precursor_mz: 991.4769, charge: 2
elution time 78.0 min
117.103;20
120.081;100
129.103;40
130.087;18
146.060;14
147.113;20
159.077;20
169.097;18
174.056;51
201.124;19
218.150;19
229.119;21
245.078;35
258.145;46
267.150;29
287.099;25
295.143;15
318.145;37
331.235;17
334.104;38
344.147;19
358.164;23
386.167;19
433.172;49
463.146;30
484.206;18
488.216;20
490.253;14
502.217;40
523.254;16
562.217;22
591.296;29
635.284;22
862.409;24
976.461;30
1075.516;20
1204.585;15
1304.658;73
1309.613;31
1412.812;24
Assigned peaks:
- 147.113: y1 +K
- 218.150: y2 +A
- 331.235: y3 +L
- 159.077: b2 +TG
- 258.145: b3 +V
- 502.217: b5 +ED
- 129.103: y1-H2O
- 130.087: y1-NH3
- 201.124: y2-NH3
- 1204.585: y11-CH4SO
- 484.206: b5-H2O
Match: TGVEDIVTQM(ox)SMDEVLAK
Match confidence: tentative
Other candidates: TGVEDIVTQMSM(ox)DEVLAK, speculative
The site of the modification is ambiguous.

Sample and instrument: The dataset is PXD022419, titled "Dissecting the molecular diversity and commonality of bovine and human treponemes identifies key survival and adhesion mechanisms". Proteins were subjected to digestion with trypsin. The instrument in this experiment was Q Exactive.